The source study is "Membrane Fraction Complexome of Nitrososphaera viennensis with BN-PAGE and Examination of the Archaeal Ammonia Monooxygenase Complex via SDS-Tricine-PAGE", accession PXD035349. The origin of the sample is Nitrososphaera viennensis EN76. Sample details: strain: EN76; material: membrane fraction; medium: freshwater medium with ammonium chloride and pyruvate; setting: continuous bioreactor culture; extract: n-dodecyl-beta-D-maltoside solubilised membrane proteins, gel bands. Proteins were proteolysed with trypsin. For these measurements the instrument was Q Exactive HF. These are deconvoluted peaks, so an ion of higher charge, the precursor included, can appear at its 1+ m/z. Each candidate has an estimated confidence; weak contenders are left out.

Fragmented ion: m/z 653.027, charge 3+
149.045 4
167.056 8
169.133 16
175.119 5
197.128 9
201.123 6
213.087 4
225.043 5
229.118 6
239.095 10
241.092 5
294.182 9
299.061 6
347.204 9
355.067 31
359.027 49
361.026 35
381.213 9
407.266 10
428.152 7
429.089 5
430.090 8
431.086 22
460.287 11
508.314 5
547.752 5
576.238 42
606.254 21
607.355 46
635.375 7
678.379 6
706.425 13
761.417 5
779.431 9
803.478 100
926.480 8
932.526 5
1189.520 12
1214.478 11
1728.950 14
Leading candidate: LDPPVITSTTEPVFITAR
Estimated confidence: 99%
Calculated monoisotopic mass: 1956.0568 Da | Share of listed intensity explained: 41% | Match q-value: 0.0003
Assignments: 175.119 y1+, 201.123 a2+, 229.118 b2+, 294.182 int. PPV, 347.204 y3+, 407.266 int. PPVI, 460.287 y4+, 508.314 int. PPVIT, 607.355 y5+, 635.375 b6+, 706.425 y6+, 803.478 y7+, 932.526 y8+, 1728.950 y16+